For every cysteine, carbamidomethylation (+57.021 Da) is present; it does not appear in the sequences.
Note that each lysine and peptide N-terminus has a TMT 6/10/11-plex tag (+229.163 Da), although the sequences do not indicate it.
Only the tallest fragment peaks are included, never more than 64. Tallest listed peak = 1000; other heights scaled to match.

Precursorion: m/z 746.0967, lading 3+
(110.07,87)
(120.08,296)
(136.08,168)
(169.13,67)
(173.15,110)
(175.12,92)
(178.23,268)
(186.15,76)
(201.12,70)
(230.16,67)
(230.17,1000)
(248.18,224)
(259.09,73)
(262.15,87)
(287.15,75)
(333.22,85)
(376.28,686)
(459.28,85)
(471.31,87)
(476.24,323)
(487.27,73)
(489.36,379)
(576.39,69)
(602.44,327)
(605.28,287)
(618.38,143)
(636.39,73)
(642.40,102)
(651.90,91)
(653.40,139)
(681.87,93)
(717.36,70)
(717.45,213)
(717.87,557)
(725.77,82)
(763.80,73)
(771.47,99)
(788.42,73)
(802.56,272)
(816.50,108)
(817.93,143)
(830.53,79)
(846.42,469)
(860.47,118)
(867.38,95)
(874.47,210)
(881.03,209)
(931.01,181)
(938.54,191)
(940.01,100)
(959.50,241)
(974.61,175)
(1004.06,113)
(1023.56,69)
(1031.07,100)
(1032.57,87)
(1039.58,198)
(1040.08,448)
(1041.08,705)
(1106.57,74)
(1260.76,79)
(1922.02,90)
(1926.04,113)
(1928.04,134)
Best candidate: MDELQLFRGDTVLLK
Chance of being right: 99%
Modifications: only the fixed ones; Formula: C95[13C]8H172N22[15N]2O28S; Calculated mass: 2235.2703 Da; Error: -0.9 ppm; Share of listed intensity explained: 54%; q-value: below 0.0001; Protein's organism: Mus musculus; Neutral mass: 2235.268 Da; Stretches of unproven order: L4-Q5, G9-D10, T11-V12
Explained peaks: 230.17 is whole tag | 376.28 is y1 | 717.87 is b10^2+ | 846.42 is b5 | 489.36 is y2 | 602.44 is y3 | 476.24 is b2 | 120.08 is Imm-F | 605.28 is b3 | 802.56 is y5 | 959.50 is b6 | 874.47 is b13^2+ | 881.03 is y13^2+ | 938.54 is y14^2+ | 931.01 is b14^2+ | 974.61 is y7 | 817.93 is b12^2+ | 816.50 is y12^2+ | 333.22 is a1 | 1260.76 is y9-17 | 1106.57 is b7 | 201.12 is int. TV

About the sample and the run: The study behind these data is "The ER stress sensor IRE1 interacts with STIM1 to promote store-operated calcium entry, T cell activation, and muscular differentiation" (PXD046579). The origin of the sample is Mus musculus. Sample details: strain: mouse embryonic fibroblasts; material: cells; medium: 25 mM glucose medium; extract: Fe-NTA phosphopeptide enrichment; mixed genotypes: IRE1 knockout and IRE1 knockout with IRE1-HA re-expression. Peptides were produced with trypsin as the protease. The spectra come from Orbitrap Fusion Lumos, and fragmentation was by HCD.